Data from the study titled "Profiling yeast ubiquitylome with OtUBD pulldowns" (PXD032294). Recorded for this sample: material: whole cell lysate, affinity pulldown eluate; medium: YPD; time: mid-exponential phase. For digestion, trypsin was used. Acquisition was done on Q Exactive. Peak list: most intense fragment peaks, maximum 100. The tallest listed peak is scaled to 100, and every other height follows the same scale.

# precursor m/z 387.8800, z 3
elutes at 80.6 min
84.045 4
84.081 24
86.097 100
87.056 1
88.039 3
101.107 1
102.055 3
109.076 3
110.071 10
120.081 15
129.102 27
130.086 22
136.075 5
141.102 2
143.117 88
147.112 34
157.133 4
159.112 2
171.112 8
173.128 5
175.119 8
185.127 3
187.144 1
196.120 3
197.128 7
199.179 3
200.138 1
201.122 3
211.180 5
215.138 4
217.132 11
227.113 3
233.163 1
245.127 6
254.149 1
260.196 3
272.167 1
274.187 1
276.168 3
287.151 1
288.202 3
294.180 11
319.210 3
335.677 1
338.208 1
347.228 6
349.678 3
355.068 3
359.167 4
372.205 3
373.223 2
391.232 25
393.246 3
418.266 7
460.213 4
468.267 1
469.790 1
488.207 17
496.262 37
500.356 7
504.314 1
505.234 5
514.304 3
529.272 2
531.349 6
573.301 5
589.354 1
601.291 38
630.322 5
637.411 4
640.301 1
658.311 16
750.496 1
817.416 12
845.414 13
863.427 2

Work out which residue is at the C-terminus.
It is lysine (K).

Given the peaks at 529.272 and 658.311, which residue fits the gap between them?
Gap of 129.039 observed, consistent with residue mass 129.043 for glutamate (E).

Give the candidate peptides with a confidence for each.
GISRDELPFK
Estimated probability: 99%

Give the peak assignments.
84.045,imm(E-H2O)
84.081,imm(K-NH3)
86.097,imm(L/I)
88.039,imm(D)
101.107,imm(K)
102.055,imm(E)
120.081,imm(F)
129.102,y1-H2O
130.086,y1-NH3
143.117,a2
147.112,y1
171.112,b2
173.128,int(IS-CO)
196.120,y3^2+
201.122,int(IS)
217.132,int(PF-CO)
245.127,int(PF)
276.168,y2-H2O
294.180,y2
359.167,int(SRD)
373.223,y3-H2O
391.232,y3
488.207,int(SRDE)
496.262,y8^2+
504.314,y4
529.272,b5
630.322,a6
640.301,b6-H2O
658.311,b6

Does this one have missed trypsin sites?
Total missed: 1 (after R4).

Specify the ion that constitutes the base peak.
Ion: imm(L/I). m/z: 86.097. Corresponds to the immonium ion of leucine or isoleucine.

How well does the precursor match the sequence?
The theoretical m/z is 387.8803, which gives an error of -0.7 ppm.